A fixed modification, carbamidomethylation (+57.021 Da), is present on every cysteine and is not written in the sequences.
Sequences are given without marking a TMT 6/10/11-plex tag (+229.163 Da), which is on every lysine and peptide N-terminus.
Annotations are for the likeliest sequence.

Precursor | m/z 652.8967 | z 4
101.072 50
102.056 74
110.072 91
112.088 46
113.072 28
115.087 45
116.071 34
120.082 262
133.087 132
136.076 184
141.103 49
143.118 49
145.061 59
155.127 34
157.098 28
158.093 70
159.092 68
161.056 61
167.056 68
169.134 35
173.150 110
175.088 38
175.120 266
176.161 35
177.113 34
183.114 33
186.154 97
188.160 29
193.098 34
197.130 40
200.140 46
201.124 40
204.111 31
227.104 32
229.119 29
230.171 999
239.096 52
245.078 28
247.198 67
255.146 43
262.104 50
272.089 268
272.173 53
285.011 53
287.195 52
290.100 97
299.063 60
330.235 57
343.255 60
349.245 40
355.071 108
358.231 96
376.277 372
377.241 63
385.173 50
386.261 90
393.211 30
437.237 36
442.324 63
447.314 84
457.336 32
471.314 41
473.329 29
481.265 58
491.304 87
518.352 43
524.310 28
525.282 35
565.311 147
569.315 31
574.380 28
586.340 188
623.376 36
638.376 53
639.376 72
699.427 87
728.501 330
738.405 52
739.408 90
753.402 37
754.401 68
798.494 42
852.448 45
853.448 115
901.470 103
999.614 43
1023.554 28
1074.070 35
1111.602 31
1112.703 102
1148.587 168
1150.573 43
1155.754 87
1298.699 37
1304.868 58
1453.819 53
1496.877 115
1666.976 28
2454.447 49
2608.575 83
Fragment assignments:
| m/z | ion |
|---|---|
| 175.120 | y1 |
| 272.173 | y2 |
| 728.501 | y4 |
| 999.614 | y7 |
| 1112.703 | y8 |
| 1453.819 | y11 |
| 358.231 | b1 |
| 471.314 | b2 |
| 586.340 | b3 |
| 699.427 | b4 |
| 798.494 | b5 |
| 1155.754 | b6 |
| 1496.877 | b9 |
| 1666.976 | b11 |
| 158.093 | y1-NH3 |
| 255.146 | y2-NH3 |
| 491.304 | y7-H2O++ |
| 569.315 | b3-NH3 |
| 330.235 | a1 |
| 2608.575 | precursor |
| 101.072 | Imm-Q |
| 102.056 | Imm-E |
| 112.088 | Imm-R-NH3 |
| 230.171 | whole tag |
Likeliest peptide: QLDIVKPEDLGVDVKPR, probability 99%
Molecular formula: C109[13C]12H205N26[15N]3O33
Calculated monoisotopic mass: 2607.5568 Da
Precursor mass error: +0.3 ppm
Bond coverage: 12 of 16
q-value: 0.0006
From protein: Electron transfer flavoprotein subunit beta (fixA, Q0KDG0)
Location: 198-214
Species: Cupriavidus necator
Order not fixed by the main ion series: P7-D9, V12-D13, V14-K15

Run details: The sample was taken from Cupriavidus necator H16. Conditions of this sample: strain: H16; material: cells. The peptides come from proteins digested with trypsin. Instrument used: Q Exactive. The software merged each recognised isotope cluster into one peak at charge 1.